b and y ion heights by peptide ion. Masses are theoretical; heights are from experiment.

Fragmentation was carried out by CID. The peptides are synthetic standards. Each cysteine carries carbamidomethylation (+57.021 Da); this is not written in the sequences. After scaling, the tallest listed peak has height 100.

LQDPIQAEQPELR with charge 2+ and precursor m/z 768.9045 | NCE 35
<mz>242.15</mz><i>8.04</i> b2
<mz>288.20</mz><i>12.65</i> y2
<mz>357.18</mz><i>25.29</i> b3
<mz>417.25</mz><i>9.20</i> y3
<mz>454.23</mz><i>5.75</i> b4
<mz>485.75</mz><i>2.30</i> y8++
<mz>514.30</mz><i>100.00</i> y4
<mz>542.29</mz><i>4.60</i> y9++
<mz>567.31</mz><i>14.94</i> b5
<mz>590.82</mz><i>35.62</i> y10++
<mz>642.36</mz><i>47.12</i> y5
<mz>648.33</mz><i>37.94</i> y11++
<mz>695.37</mz><i>36.79</i> b6
<mz>712.36</mz><i>17.24</i> y12++
<mz>771.40</mz><i>1.15</i> y6
<mz>842.44</mz><i>57.47</i> y7
<mz>895.45</mz><i>29.88</i> b8
<mz>970.50</mz><i>32.18</i> y8
<mz>1023.51</mz><i>64.36</i> b9
<mz>1083.58</mz><i>5.75</i> y9
<mz>1120.56</mz><i>2.30</i> b10
<mz>1180.63</mz><i>71.24</i> y10
<mz>1249.61</mz><i>4.60</i> b11
<mz>1295.66</mz><i>44.82</i> y11
<mz>1362.69</mz><i>9.20</i> b12

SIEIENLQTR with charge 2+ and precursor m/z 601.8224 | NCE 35
<mz>175.12</mz><i>5.00</i> y1
<mz>201.12</mz><i>25.00</i> b2
<mz>276.17</mz><i>37.01</i> y2
<mz>330.17</mz><i>40.99</i> b3
<mz>380.70</mz><i>1.00</i> y6++
<mz>404.23</mz><i>64.01</i> y3
<mz>437.24</mz><i>4.00</i> y7++
<mz>443.25</mz><i>31.01</i> b4
<mz>501.76</mz><i>71.00</i> y8++
<mz>517.31</mz><i>24.00</i> y4
<mz>558.31</mz><i>5.00</i> y9++
<mz>572.29</mz><i>24.00</i> b5
<mz>631.35</mz><i>58.98</i> y5
<mz>686.34</mz><i>10.00</i> b6
<mz>760.39</mz><i>100.00</i> y6
<mz>799.42</mz><i>24.00</i> b7
<mz>873.48</mz><i>72.02</i> y7
<mz>927.48</mz><i>20.00</i> b8
<mz>1002.52</mz><i>77.98</i> y8
<mz>1028.53</mz><i>11.00</i> b9

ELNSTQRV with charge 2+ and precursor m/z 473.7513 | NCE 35
<mz>243.13</mz><i>20.84</i> b2
<mz>274.19</mz><i>66.65</i> y2
<mz>352.69</mz><i>41.67</i> y6++
<mz>357.18</mz><i>25.00</i> b3
<mz>402.25</mz><i>100.00</i> y3
<mz>409.23</mz><i>20.84</i> y7++
<mz>415.21</mz><i>58.35</i> b7++
<mz>444.21</mz><i>25.00</i> b4
<mz>503.29</mz><i>75.00</i> y4
<mz>545.26</mz><i>8.33</i> b5
<mz>590.33</mz><i>70.85</i> y5
<mz>704.37</mz><i>70.85</i> y6
<mz>829.42</mz><i>8.33</i> b7